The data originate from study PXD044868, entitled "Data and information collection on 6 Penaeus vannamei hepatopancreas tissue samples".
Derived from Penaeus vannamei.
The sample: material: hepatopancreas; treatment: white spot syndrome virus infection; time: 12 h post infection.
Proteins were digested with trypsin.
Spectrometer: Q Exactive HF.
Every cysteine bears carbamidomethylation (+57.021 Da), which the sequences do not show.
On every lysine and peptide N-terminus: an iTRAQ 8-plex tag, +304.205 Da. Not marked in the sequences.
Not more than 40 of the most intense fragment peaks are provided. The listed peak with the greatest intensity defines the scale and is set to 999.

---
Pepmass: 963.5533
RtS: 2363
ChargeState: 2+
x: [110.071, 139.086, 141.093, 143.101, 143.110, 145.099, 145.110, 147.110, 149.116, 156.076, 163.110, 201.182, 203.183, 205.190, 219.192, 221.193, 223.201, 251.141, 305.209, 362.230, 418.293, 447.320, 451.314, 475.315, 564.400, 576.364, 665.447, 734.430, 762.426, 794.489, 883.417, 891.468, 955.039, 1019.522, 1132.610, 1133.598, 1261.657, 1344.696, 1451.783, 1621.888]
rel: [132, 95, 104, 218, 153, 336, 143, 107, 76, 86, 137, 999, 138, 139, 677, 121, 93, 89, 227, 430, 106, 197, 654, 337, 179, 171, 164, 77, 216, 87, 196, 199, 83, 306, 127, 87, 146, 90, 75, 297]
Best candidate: GLTGEEQLETLK, confident, 99%
PTMs: only the fixed ones; Calculated mass: 1925.0931 Da; Error: -0.5 ppm; Intensity explained: 45%; Source protein: Uncharacterized protein (C7M84_005235, A0A423TIE9); Protein's organism: Penaeus vannamei; Precursor neutral mass: 1925.092 Da
Marked peaks: whole tag 305.209, b1 362.230, a2 447.320, y1 451.314, b2 475.315, y2 564.400, b3 576.364, y3 665.447, a5 734.430, b5 762.426, y4 794.489, b6 891.468, p-NH3++ 955.039, b7 1019.522, b8 1132.610, b9 1261.657, b10-H2O 1344.696, y10 1451.783